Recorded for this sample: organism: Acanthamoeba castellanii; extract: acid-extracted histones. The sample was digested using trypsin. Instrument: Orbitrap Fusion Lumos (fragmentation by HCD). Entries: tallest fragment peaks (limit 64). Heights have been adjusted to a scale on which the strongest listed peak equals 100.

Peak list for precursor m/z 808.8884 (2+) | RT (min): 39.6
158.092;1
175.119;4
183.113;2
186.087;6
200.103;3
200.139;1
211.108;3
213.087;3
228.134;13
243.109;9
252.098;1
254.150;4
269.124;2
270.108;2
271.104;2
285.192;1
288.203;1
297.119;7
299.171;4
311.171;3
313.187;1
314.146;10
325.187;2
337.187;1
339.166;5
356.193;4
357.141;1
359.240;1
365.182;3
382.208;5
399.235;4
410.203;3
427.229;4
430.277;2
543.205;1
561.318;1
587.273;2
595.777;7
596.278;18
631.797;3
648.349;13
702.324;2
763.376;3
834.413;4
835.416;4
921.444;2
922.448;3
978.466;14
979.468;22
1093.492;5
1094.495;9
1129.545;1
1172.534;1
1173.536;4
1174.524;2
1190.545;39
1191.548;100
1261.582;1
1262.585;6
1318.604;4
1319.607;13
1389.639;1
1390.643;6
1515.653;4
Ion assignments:
- y12, 1190.545
- y10, 978.466
- b2, 228.134
- y6, 648.349
- internal NAGA, 314.146
- internal NAG, 243.109
- y12++, 595.777
- y11, 1093.492
- b4-NH3, 339.166
- y8 M+1, 835.416
- y8, 834.413
- b5, 427.229
- b3, 299.171
- a5, 399.235
- y14, 1318.604
- y1, 175.119
- b4, 356.193
- y7, 763.376
- b5-NH3, 410.203
- b2-NH3, 211.108
- internal AGA, 200.103
- y9, 921.444
- y4, 430.277
- internal PDG, 270.108
- y12-H2O, 1172.534
- y3, 359.240
- y1-NH3, 158.092
- internal PDGSAD, 543.205
- y13, 1261.582
- y15, 1389.639
- a2, 200.139
- y5, 561.318
- y2, 288.203
- internal PDGS, 357.141
Best hit: LNAGAPDGSADSMAALR [0.99]
Calculated monoisotopic mass: 1615.7624 Da
Precursor error: -0.1 ppm
Intensity explained: 42%
Backbone bonds with an ion: 15 of 16
Protein: Uncharacterized protein (NVIE_014250, A0A060HK41)
Order not shown by the fragments: L1-N2